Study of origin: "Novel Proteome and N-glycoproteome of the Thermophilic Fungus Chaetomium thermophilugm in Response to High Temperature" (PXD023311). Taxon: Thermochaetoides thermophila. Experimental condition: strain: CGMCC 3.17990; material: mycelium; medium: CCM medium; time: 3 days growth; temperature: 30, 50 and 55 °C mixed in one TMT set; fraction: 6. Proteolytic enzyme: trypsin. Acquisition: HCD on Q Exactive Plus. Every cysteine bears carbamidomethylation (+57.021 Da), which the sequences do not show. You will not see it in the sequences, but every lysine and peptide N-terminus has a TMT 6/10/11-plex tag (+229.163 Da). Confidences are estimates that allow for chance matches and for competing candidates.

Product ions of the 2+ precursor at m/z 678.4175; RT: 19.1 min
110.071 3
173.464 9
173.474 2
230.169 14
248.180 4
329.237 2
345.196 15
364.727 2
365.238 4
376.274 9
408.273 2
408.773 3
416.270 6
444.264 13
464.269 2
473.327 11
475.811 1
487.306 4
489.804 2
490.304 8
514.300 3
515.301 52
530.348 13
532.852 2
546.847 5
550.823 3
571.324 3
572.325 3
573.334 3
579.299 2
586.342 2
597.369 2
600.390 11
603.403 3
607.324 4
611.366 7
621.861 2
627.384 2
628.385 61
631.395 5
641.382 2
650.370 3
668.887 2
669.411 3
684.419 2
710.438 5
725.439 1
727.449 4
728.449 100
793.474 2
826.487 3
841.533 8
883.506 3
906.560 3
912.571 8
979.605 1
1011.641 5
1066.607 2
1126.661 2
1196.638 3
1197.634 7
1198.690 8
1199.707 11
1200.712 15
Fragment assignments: y1 at 376.274, y2 at 473.327, y3 at 530.348, y4 at 631.395, y5 at 728.449, y5++ at 364.727, y6 at 841.533, y7 at 912.571, y8 at 1011.641, b1 at 345.196, b2 at 444.264, b3 at 515.301, b4 at 628.385, b5 at 725.439, b6 at 826.487, b7 at 883.506, y5-H2O at 710.438, a2 at 416.270, a3 at 487.306, a4 at 600.390, precursor-H2O++ at 669.411, cleaved tag at 230.169
Putative peptide: DVAIPTGPK (very high, 99%)
Mods: only the fixed ones; Chemical formula: C56[13C]8H108N12[15N]2O17; Explained intensity: 69%; Cleavages seen: 8 of 8; Protein match: Fatty acid synthase subunit alpha (CTHT_0037740, G0S866); Protein's organism: Chaetomium thermophilum; Neutral mass: 1354.820 Da; Residues the ladder does not order: none